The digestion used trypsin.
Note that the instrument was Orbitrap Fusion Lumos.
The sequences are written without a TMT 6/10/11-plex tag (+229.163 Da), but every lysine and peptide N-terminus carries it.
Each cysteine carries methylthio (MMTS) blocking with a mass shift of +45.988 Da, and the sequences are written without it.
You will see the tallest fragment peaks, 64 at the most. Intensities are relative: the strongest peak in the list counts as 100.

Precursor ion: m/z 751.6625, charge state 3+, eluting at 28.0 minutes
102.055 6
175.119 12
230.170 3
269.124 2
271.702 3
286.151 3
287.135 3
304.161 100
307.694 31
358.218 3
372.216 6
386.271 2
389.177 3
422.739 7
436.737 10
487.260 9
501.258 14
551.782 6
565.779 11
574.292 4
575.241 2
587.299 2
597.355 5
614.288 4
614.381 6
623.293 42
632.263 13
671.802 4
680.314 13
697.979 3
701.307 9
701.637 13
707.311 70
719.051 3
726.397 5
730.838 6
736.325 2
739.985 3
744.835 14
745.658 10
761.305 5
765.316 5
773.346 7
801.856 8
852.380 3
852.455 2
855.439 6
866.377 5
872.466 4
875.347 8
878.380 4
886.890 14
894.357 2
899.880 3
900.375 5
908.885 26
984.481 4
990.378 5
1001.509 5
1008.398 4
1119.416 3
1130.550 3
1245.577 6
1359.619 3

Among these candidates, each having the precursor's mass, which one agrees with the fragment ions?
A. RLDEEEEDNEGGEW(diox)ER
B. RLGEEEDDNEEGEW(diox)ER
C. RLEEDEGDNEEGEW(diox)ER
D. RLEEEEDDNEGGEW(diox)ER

Choice A (RLDEEEEDNEGGEW(diox)ER). Matched b and y fragment ions: 23 for A, 6 for B, 10 for C and 16 for D.

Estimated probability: 0.90
What each peak is:
ion	m/z
y1	175.119
y2	304.161
y6	765.316
y7	894.357
y8	1008.398
b1	386.271
b3	614.381
b3^2	307.694
b4^2	372.216
b5	872.466
b5^2	436.737
b6	1001.509
b6^2	501.258
b7	1130.550
b7^2	565.779
b8	1245.577
b8^2	623.293
b9	1359.619
b9^2	680.314
b10^2	744.835
b11^2	773.346
b12^2	801.856
b13^2	866.377
y2-H2O	286.151
y2-NH3	287.135
b3-NH3	597.355
b4-NH3	726.397
b5-NH3	855.439
b6-NH3	984.481
b8-H2O^2	614.288
b9-NH3^2	671.802
b10-NH3^2	736.325
p-H2O^3	745.658
imm(E)	102.055
cleaved tag	230.170